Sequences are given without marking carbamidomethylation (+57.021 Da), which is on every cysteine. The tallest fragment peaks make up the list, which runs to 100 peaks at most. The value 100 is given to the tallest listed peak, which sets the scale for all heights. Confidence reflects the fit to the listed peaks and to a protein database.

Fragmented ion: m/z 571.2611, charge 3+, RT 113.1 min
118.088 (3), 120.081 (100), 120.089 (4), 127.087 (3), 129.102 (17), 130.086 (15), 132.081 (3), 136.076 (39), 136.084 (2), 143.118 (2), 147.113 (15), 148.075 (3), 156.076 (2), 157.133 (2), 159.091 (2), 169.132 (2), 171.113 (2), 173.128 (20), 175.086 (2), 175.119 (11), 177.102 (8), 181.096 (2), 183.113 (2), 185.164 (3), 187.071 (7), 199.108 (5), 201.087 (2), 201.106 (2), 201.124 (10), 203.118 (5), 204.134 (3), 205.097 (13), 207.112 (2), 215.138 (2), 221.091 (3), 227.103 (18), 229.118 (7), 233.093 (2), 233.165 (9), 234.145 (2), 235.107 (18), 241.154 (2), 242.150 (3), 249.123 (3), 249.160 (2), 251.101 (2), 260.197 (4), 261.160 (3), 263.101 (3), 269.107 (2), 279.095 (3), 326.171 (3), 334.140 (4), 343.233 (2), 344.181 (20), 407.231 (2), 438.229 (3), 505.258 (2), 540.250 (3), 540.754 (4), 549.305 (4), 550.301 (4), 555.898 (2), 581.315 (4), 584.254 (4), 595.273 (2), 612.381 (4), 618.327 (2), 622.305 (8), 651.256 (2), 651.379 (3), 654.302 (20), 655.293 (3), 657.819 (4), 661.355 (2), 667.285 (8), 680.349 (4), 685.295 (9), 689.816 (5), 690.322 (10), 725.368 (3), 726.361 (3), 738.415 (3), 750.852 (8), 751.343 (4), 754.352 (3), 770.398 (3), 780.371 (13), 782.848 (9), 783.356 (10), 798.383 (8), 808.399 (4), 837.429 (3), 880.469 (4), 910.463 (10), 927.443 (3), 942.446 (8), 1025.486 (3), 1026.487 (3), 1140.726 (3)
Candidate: FGEAPMHFCEVM[Oxidation]LK, 99%
PTMs: oxidation on M12 | Molecular formula: C76H114N18O21S3 | Monoisotopic mass: 1710.7568 Da | Intensity explained: 40% | Cleavages seen: 9 of 13 | Observed mass: 1710.761 Da | Residues the ladder does not order: P5-M6, F8-V11
Peak assignments: y1 = 147.113; y2 = 260.197; y3 = 407.231; y7 = 942.446; y8^2+ = 540.250; y10^2+ = 654.302; y11^2+ = 689.816; y12^2+ = 754.352; y13^2+ = 782.848; b2 = 205.097; b3 = 334.140; y1-H2O = 129.102; y1-NH3 = 130.086; y3-CH4SO = 343.233; y5-NH3 = 618.327; y10-CH4SO^2+ = 622.305; y11-CH4SO^2+ = 657.819; y13-CH4SO^2+ = 750.852; a2 = 177.102; imm(F) = 120.081; y8^2+ isotope = 540.754; y13^2+ isotope = 783.356

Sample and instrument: The sample derives from Homo sapiens. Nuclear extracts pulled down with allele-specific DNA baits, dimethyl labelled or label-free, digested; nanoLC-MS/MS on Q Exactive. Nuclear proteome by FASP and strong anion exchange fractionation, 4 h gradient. Conditions of this sample: strain: LoVo. The digesting enzyme was trypsin. The fragmentation method was HCD.